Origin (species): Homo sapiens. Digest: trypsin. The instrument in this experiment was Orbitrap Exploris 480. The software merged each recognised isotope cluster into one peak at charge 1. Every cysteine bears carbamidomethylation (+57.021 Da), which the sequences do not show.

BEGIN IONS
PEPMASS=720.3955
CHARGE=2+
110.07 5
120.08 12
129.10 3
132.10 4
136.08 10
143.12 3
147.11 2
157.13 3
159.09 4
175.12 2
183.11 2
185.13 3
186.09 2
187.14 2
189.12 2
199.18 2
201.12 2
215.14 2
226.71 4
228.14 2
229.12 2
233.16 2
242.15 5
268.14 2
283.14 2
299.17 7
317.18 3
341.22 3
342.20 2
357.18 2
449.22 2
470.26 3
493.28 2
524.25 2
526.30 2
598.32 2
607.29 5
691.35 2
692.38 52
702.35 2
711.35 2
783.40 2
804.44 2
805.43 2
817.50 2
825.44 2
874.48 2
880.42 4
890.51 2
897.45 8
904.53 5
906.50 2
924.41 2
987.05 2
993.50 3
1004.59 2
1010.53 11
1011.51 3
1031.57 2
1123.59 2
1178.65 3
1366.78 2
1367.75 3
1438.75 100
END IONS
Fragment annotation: 132.10 (y1); 189.12 (y2); 317.18 (y3); 229.12 (b2); 342.20 (b3); 470.26 (b4); 598.32 (b5); 783.40 (b7); 1010.53 (b9); 299.17 (y3-H2O); 880.42 (b8-NH3); 993.50 (b9-NH3); 201.12 (a2)
Best match: LDLQQGQNLLQGL [0.99]
Formula: C62H106N18O21
Theoretical neutral mass: 1438.7780 Da
Mass error: -1.1 ppm
Observed mass: 1438.776 Da